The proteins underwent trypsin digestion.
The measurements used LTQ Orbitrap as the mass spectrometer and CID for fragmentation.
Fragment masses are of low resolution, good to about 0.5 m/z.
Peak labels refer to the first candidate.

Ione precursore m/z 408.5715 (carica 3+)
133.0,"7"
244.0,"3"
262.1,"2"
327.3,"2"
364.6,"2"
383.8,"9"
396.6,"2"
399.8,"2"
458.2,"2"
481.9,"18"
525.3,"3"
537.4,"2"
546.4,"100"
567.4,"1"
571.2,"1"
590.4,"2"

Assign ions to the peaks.
- 133.0: y1
- 244.0: y2-H2O
- 262.1: y2
- 383.8: b7 2+
- 458.2: y4
- 481.9: b9 2+
- 525.3: b5
- 537.4: b10-H2O 2+
- 546.4: b10 2+

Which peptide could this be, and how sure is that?
KAPVEKIPVEN
Conf.: 99%

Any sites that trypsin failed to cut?
missed=2; after K1 and K6.

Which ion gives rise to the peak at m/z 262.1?
The ion y2 gives the peak at m/z 262.1; it corresponds to the last 2 residues (EN), charge 1+.